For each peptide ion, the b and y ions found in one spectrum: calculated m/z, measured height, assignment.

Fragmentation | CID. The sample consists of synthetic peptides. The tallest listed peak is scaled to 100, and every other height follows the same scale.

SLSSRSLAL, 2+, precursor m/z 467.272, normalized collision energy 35
132.102 = 1.3 <y(1)>
201.123 = 26.1 <b(2)>
203.139 = 22.4 <y(2)>
288.155 = 4.1 <b(3)>
316.223 = 1.1 <y(3)>
366.206 = 0.9 <b(7)++>
367.214 = 12.8 <y(7)++>
375.187 = 1.6 <b(4)>
401.725 = 47.8 <b(8)++>
403.255 = 3.2 <y(4)>
423.756 = 2.5 <y(8)++>
531.289 = 6.0 <b(5)>
559.356 = 2.0 <y(5)>
618.321 = 2.5 <b(6)>
646.388 = 8.6 <y(6)>
731.405 = 47.7 <b(7)>
733.420 = 100.0 <y(7)>
802.442 = 49.4 <b(8)>
846.504 = 0.1 <y(8)>

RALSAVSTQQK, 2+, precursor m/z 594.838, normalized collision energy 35
228.146 = 4.7 <b(2)>
250.153 = 0.1 <b(5)++>
275.171 = 14.4 <y(2)>
296.158 = 0.2 <y(5)++>
299.687 = 6.0 <b(6)++>
341.230 = 10.5 <b(3)>
343.203 = 6.8 <b(7)++>
381.211 = 0.3 <y(7)++>
403.230 = 6.6 <y(3)>
424.727 = 0.2 <y(8)++>
428.262 = 12.2 <b(4)>
457.756 = 0.9 <b(9)++>
481.269 = 6.4 <y(9)++>
499.299 = 62.7 <b(5)>
504.278 = 21.1 <y(4)>
516.788 = 2.9 <y(10)++>
521.786 = 20.8 <b(10)++>
598.367 = 29.2 <b(6)>
685.399 = 40.0 <b(7)>
690.378 = 20.3 <y(6)>
761.415 = 9.7 <y(7)>
786.447 = 60.1 <b(8)>
848.447 = 11.8 <y(8)>
914.505 = 100.0 <b(9)>
961.531 = 6.3 <y(9)>
1032.568 = 11.0 <y(10)>
1042.564 = 55.9 <b(10)>

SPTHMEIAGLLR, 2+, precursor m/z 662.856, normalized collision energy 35
286.140 = 1.4 <b(3)>
288.203 = 4.2 <y(2)>
342.145 = 1.5 <b(6)++>
386.240 = 2.8 <y(7)++>
401.287 = 3.7 <y(3)>
423.199 = 9.2 <b(4)>
434.205 = 2.3 <b(8)++>
458.309 = 23.9 <y(4)>
462.716 = 2.8 <b(9)++>
519.258 = 4.3 <b(10)++>
520.289 = 100.0 <y(9)++>
529.346 = 27.4 <y(5)>
554.239 = 21.2 <b(5)>
570.813 = 78.0 <y(10)++>
619.340 = 18.1 <y(11)++>
642.430 = 32.5 <y(6)>
683.282 = 16.4 <b(6)>
771.472 = 68.0 <y(7)>
796.366 = 14.3 <b(7)>
867.403 = 17.9 <b(8)>
902.513 = 82.5 <y(8)>
924.424 = 4.9 <b(9)>
1037.508 = 5.2 <b(10)>
1039.572 = 24.9 <y(9)>
1140.619 = 12.5 <y(10)>
1150.593 = 8.2 <b(11)>

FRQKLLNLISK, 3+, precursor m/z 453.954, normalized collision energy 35
147.113 = 13.1 <y(1)>
174.118 = 0.3 <y(3)++>
234.145 = 37.5 <y(2)>
280.669 = 8.9 <b(4)++>
304.177 = 21.9 <b(2)>
337.211 = 94.6 <b(5)++>
344.224 = 4.8 <y(6)++>
347.229 = 30.0 <y(3)>
393.753 = 60.9 <b(6)++>
400.766 = 17.4 <y(7)++>
432.235 = 14.8 <b(3)>
460.313 = 19.5 <y(4)>
464.813 = 2.6 <y(8)++>
507.316 = 36.7 <b(8)++>
528.842 = 12.2 <y(9)++>
560.330 = 76.1 <b(4)>
563.858 = 37.5 <b(9)++>
574.356 = 100.0 <y(5)>
606.893 = 4.0 <y(10)++>
607.374 = 46.9 <b(10)++>
673.414 = 22.8 <b(5)>
687.440 = 85.5 <y(6)>
786.498 = 12.5 <b(6)>
800.524 = 13.0 <y(7)>
900.541 = 4.3 <b(7)>
928.619 = 0.5 <y(8)>
1013.625 = 1.9 <b(8)>
1056.678 = 0.1 <y(9)>
1126.709 = 0.1 <b(9)>
1213.742 = 0.1 <b(10)>

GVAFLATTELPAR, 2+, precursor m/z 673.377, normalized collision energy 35
228.134 = 1.2 <b(3)>
246.156 = 1.9 <y(2)>
343.209 = 100.0 <y(3)>
375.203 = 5.3 <b(4)>
394.219 = 0.2 <y(7)++>
429.738 = 0.4 <y(8)++>
456.293 = 52.1 <y(4)>
486.280 = 0.4 <y(9)++>
488.287 = 19.2 <b(5)>
559.324 = 28.7 <b(6)>
585.336 = 30.6 <y(5)>
595.332 = 3.0 <y(11)++>
644.867 = 11.6 <y(12)++>
660.372 = 12.9 <b(7)>
686.383 = 22.4 <y(6)>
761.419 = 11.4 <b(8)>
787.431 = 35.2 <y(7)>
858.468 = 37.8 <y(8)>
890.462 = 33.2 <b(9)>
971.552 = 13.6 <y(9)>
1003.546 = 91.8 <b(10)>
1100.599 = 1.4 <b(11)>
1118.620 = 4.6 <y(10)>
1171.636 = 4.9 <b(12)>
1189.658 = 1.0 <y(11)>

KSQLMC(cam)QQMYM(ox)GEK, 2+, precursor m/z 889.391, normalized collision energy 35
276.155 = 2.9 <y(2)>
333.177 = 26.5 <y(3)>
344.193 = 3.7 <b(3)>
438.707 = 2.4 <b(7)++>
451.691 = 2.0 <y(7)++>
457.277 = 12.0 <b(4)>
480.212 = 25.7 <y(4)>
502.736 = 0.8 <b(8)++>
568.256 = 2.5 <b(9)++>
588.317 = 30.7 <b(5)>
595.736 = 8.2 <y(9)++>
643.276 = 52.0 <y(5)>
649.788 = 2.1 <b(10)++>
661.256 = 4.0 <y(10)++>
717.798 = 11.0 <y(11)++>
723.306 = 4.6 <b(11)++>
748.348 = 27.2 <b(6)>
751.817 = 3.6 <b(12)++>
774.316 = 62.3 <y(6)>
781.827 = 8.0 <y(12)++>
816.338 = 14.7 <b(13)++>
825.343 = 93.9 <y(13)++>
876.407 = 20.4 <b(7)>
902.375 = 20.8 <y(7)>
1004.465 = 23.8 <b(8)>
1030.433 = 34.8 <y(8)>
1135.506 = 48.1 <b(9)>
1190.464 = 100.0 <y(9)>
1298.569 = 50.2 <b(10)>
1321.504 = 70.0 <y(10)>
1434.588 = 33.2 <y(11)>
1445.604 = 21.1 <b(11)>
1502.626 = 2.5 <b(12)>
1562.647 = 8.6 <y(12)>
1631.668 = 18.9 <b(13)>
1649.679 = 27.9 <y(13)>

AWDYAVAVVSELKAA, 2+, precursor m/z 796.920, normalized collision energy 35
258.124 = 2.6 <b(2)>
289.187 = 2.6 <y(3)>
359.211 = 0.7 <y(7)++>
373.151 = 1.5 <b(3)>
402.271 = 2.3 <y(4)>
444.263 = 2.5 <y(9)++>
529.316 = 2.8 <y(11)++>
531.314 = 8.1 <y(5)>
536.214 = 3.5 <b(4)>
607.251 = 4.6 <b(5)>
618.346 = 17.2 <y(6)>
668.361 = 3.9 <y(13)++>
706.320 = 15.1 <b(6)>
716.877 = 40.3 <b(13)++>
717.414 = 40.3 <y(7)>
752.396 = 100.0 <b(14)++>
761.401 = 30.5 <y(14)++>
777.357 = 12.4 <b(7)>
816.483 = 3.7 <y(8)>
876.425 = 25.4 <b(8)>
887.520 = 5.7 <y(9)>
975.493 = 26.9 <b(9)>
986.588 = 4.4 <y(10)>
1057.625 = 1.4 <y(11)>
1062.526 = 8.1 <b(10)>
1191.568 = 4.1 <b(11)>
1220.688 = 1.0 <y(12)>
1304.652 = 15.5 <b(12)>
1335.715 = 2.4 <y(13)>
1432.747 = 10.7 <b(13)>

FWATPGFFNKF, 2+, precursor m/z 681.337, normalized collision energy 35
294.181 = 6.1 <y(2)>
334.155 = 35.4 <b(2)>
380.195 = 3.9 <y(6)++>
405.192 = 12.4 <b(3)>
408.224 = 3.7 <y(3)>
479.245 = 10.8 <y(8)++>
506.240 = 36.0 <b(4)>
555.293 = 9.6 <y(4)>
598.798 = 100.0 <b(10)++>
603.293 = 9.0 <b(5)>
607.803 = 27.5 <y(10)++>
702.361 = 4.2 <y(5)>
759.382 = 5.1 <y(6)>
807.382 = 6.7 <b(7)>
856.435 = 71.1 <y(7)>
954.451 = 5.6 <b(8)>
957.483 = 27.0 <y(8)>
1028.520 = 52.2 <y(9)>
1068.494 = 7.3 <b(9)>
1196.589 = 7.8 <b(10)>
1214.599 = 0.5 <y(10)>